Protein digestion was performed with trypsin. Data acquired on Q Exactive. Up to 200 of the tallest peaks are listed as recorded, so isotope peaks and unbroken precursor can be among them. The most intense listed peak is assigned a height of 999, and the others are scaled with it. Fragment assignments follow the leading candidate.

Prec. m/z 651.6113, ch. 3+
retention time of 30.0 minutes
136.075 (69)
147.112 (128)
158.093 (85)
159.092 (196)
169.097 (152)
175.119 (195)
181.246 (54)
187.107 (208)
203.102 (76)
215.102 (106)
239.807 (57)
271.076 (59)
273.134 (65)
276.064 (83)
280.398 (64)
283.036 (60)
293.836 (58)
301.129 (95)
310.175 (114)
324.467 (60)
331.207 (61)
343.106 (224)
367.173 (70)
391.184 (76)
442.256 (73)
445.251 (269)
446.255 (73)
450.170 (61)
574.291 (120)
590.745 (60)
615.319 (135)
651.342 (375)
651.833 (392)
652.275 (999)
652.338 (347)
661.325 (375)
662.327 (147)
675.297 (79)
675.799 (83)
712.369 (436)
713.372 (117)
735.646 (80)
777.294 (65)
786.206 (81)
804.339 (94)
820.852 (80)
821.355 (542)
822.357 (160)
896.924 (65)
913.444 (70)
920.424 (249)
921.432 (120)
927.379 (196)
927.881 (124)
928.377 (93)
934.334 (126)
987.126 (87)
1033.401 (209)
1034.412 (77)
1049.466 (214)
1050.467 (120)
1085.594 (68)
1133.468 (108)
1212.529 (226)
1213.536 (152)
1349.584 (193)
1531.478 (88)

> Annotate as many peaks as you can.
175.119  y1
331.207  y3
445.251  y4
574.291  y5
661.325  y6
821.355  y7
920.424  y8
1049.466  y9
1212.529  y10
1349.584  y11
675.297  y11(2+)
927.379  y15(2+)
215.102  b2
1033.401  b8
158.093  y1-NH3
187.107  a2
273.134  internal-HY-CO
276.064  internal-DC[+57.0215]
301.129  internal-HY
367.173  internal-TQH
136.075  imm Y
446.255  y4 M+1
662.327  y6 M+1
675.799  y11(2+) M+1
822.357  y7 M+1
921.432  y8 M+1
927.881  y15(2+) M+1
928.377  y15(2+) M+2
1034.412  b8 M+1
1050.467  y9 M+1
1213.536  y10 M+1

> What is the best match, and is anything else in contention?
VDC[+57.0215]TQHYEVC[+57.0215]SENGVR
Reliability: confident
Close rivals: none in contention

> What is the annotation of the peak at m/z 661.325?
The m/z 661.325 peak is y6, meaning the last 6 residues (SENGVR), charge 1+.

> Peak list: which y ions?
y1, y3, y4, y5, y6, y7, y8, y9, y10, y11 and y15.

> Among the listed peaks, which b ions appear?
b2 and b8.

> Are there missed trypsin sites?
Count: 0.